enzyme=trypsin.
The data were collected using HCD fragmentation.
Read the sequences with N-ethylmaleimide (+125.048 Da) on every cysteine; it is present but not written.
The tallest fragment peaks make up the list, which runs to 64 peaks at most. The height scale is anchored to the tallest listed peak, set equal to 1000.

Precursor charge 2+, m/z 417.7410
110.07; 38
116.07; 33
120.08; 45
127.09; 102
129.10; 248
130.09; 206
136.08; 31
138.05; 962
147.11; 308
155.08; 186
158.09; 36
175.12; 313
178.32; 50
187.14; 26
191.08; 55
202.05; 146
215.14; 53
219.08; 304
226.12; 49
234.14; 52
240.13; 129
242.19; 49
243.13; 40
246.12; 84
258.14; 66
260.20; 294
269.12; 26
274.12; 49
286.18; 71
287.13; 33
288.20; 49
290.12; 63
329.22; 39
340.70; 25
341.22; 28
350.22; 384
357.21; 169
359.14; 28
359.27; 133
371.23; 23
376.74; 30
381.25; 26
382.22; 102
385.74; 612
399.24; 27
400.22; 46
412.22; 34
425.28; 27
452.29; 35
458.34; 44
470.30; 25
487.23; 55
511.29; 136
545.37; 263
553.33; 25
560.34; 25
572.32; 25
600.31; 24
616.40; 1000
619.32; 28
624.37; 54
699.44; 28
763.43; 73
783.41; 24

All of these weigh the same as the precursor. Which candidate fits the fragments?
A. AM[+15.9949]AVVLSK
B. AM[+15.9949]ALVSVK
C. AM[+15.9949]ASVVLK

Option C, AM[+15.9949]ASVVLK. Matches among the b and y ions: 8 for A, 7 for B and 10 for C.

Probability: 99%
Peaks accounted for: 147.11 y1, 260.20 y2, 359.27 y3, 458.34 y4, 545.37 y5, 616.40 y6, 763.43 y7, 382.22 y7++, 219.08 b2, 290.12 b3, 129.10 y1-H2O, 130.09 y1-NH3, 242.19 y2-H2O, 699.44 y7-CH4SO, 350.22 y7-CH4SO++, 155.08 b2-CH4SO, 226.12 b3-CH4SO, 359.14 b4-H2O, 412.22 b5-CH4SO, 511.29 b6-CH4SO, 624.37 b7-CH4SO, 191.08 a2, 385.74 prec-CH4SO++, 240.13 internal-ASV-H2O, 258.14 internal-ASV, 286.18 internal-SVV, 357.21 internal-ASVV